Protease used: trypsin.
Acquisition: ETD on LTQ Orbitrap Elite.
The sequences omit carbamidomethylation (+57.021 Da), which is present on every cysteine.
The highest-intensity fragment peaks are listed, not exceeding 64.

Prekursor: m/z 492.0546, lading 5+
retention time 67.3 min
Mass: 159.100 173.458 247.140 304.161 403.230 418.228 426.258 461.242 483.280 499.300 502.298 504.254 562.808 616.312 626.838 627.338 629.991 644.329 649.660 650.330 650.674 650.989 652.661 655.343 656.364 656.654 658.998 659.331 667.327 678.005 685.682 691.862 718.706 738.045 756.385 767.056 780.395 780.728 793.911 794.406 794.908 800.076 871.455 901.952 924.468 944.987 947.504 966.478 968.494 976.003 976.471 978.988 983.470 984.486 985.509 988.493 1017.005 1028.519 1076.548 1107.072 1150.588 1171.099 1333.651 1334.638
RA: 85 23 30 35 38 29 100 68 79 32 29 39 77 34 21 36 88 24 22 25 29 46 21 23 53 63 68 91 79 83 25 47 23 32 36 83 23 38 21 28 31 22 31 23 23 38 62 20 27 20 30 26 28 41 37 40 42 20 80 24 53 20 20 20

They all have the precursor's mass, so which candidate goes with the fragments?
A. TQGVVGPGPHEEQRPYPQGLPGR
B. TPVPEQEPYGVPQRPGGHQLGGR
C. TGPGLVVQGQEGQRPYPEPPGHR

A, namely TQGVVGPGPHEEQRPYPQGLPGR.

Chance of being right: 0.99
Peak identities: 159.100 is z1, 247.140 is c2, 304.161 is c3, 403.230 is c4, 418.228 is z11^3+, 426.258 is z4, 461.242 is z12^3+, 483.280 is z5, 499.300 is y5, 502.298 is c5, 504.254 is z13^3+, 562.808 is z10^2+, 616.312 is c17^3+, 626.838 is z11^2+, 652.661 is z18^3+, 658.998 is c18^3+, 659.331 is c18^3+ iso1, 667.327 is c13^2+, 678.005 is c19^3+, 685.682 is z19^3+, 718.706 is z20^3+, 767.056 is c22^3+, 780.395 is z22^3+, 780.728 is z22^3+ iso1, 793.911 is c15^2+, 794.406 is c15^2+ iso1, 794.908 is c15^2+ iso2, 871.455 is z8, 947.504 is c10, 1076.548 is c11, 1333.651 is c13